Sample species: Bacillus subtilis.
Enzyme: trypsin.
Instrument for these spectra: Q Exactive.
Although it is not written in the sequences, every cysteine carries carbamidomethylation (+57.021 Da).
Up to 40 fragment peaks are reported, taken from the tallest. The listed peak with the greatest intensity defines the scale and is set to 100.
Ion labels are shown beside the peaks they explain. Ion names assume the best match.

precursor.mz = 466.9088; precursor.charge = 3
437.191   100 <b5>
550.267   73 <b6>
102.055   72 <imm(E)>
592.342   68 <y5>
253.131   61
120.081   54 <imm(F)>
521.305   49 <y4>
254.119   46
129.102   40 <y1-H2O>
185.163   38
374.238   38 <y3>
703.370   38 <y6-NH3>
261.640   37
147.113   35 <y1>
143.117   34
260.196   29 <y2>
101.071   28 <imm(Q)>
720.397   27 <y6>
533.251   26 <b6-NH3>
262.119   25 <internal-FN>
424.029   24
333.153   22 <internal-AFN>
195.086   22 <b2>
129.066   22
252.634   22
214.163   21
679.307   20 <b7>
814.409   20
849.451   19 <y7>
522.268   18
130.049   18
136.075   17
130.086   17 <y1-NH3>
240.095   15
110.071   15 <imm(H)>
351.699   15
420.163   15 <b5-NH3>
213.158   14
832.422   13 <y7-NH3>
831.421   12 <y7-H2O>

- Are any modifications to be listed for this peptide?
  Modifications to report: none.

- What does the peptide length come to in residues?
  The peptide has 13 residues.

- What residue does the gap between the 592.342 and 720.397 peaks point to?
  The gap equals 128.055 and corresponds to glutamine (Q), which has a residue mass of 128.059.

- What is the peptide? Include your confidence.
  GHANGLEQAFNLK
Conf.: confident, 99%

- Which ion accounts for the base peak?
  The peak at m/z 437.191 is b5: the first 5 residues (GHANG), charge 1+.

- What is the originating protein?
  Sporulation-specific N-acetylmuramoyl-L-alanine amidase (cwlC, Q06320), residues 166 to 178.

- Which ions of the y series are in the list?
  y1, y2, y3, y4, y5, y6 and y7.

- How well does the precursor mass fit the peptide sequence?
  The expected m/z is 466.9090, making the error -0.4 ppm.